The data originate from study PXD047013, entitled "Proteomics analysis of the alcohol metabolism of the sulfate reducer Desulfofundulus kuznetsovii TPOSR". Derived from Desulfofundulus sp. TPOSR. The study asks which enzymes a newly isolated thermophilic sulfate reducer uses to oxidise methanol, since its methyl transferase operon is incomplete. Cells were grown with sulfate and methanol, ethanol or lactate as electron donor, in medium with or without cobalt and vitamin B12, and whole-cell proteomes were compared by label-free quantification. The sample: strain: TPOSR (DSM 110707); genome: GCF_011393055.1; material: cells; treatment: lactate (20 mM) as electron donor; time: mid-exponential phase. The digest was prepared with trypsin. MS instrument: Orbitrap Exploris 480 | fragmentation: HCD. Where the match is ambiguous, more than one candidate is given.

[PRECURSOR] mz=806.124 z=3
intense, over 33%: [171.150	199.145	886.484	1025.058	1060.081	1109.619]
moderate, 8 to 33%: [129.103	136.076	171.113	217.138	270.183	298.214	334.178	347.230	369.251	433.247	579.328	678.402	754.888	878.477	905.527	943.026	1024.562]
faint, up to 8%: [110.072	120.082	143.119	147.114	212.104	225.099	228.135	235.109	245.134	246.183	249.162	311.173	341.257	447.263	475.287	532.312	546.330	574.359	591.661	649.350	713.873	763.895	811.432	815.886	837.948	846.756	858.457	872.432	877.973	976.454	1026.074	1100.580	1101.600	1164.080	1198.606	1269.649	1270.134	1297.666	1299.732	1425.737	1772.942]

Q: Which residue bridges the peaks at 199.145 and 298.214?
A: The gap equals 99.069 and corresponds to valine (V), which has a residue mass of 99.068.

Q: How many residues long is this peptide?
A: 21 residues in total.

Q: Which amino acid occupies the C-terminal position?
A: K = lysine.

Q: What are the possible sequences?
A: {"VVVAYLPNNFPRFPEVVQTVK": "99%"}

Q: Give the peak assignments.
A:
147.114,y1
246.183,y2
347.230,y3
475.287,y4
574.359,y5
1299.732,y11
837.948,y14++
886.484,y15++
943.026,y16++
1024.562,y17++
1060.081,y18++
1109.619,y19++
199.145,b2
298.214,b3
369.251,b4
532.312,b5
129.103,y1-H2O
877.973,y15-NH3++
1100.580,b10-NH3
171.150,a2
341.257,a4
143.119,int VA-CO
171.113,int VA
212.104,int PN
228.135,int VQ
235.109,int AY
270.183,int VVA
334.178,int VAY
433.247,int VVAY
447.263,int VAYL
120.082,Imm-F
136.076,Imm-Y
878.477,y15-NH3++ 13C
1025.058,y17++ 13C